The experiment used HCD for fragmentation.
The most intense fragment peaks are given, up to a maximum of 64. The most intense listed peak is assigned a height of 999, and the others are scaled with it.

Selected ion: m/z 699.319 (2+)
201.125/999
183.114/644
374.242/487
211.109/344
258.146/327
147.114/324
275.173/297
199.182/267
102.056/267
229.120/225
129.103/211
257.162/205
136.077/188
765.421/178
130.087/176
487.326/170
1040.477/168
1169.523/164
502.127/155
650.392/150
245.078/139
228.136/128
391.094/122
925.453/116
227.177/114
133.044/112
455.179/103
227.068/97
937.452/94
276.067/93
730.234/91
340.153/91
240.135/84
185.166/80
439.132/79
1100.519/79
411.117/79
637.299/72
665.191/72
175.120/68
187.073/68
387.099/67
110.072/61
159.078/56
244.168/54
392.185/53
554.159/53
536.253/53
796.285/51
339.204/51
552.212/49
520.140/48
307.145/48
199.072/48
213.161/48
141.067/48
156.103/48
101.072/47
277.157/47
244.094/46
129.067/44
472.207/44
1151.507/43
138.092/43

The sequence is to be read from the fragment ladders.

Precursor record: m/z 699.319 | charge 2+ | neutral mass 1396.623 Da.

The y-ion series, read from the C-terminus, with a start of 19.018 (water plus a proton):
y1 147.114: +128.096 = K
y2 275.173: +128.059 = Q
y3 374.242: +99.069 = V
y4 487.326: +113.084 = L/I
y5 650.392: +163.066 = Y
y6 765.421: +115.029 = D
y7 925.453: +160.032 = C(+57.02)
y8 1040.477: +115.024 = D
y9 1169.523: +129.046 = E
What is left from the last y ion to MH+: 228.11 = possibly D + L/I, or E + V, or M + P (order not shown)

That gives (228.11 Da)EDC[+57.0215]DYLVQK; these steps do not settle the rest. I and L are not distinguished.

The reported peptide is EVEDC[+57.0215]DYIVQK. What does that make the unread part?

228.11 = EV (calculated 228.111)
Total: 1396.618 Da calculated, 1396.623 Da from the precursor.

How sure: confident
Annotation:
Imm-Q: 101.07
a1: 102.06
y1-H2O: 129.10
y1-NH3: 130.09
Imm-C(cam): 133.04
Imm-Y: 136.08
y1: 147.11
int(IV-CO): 185.17
a2: 201.13
b2-H2O: 211.11
int(IV): 213.16
int(ED-H2O): 227.07
int(VQ): 228.14
b2: 229.12
int(ED): 245.08
y2-H2O: 257.16
y2-NH3: 258.15
y2: 275.17
int(DC[+57.0215]): 276.07
int(YI): 277.16
b3-H2O: 340.15
y3: 374.24
int(DC[+57.0215]D): 391.09
int(DYI): 392.19
int(C[+57.0215]DY): 439.13
b4-H2O: 455.18
y4: 487.33
int(EDC[+57.0215]D): 520.14
int(C[+57.0215]DYI): 552.21
int(DC[+57.0215]DY): 554.16
y5: 650.39
b6-H2O: 730.23
y6: 765.42
y7: 925.45
y8: 1040.48
y9-H2O: 1151.51
y9: 1169.52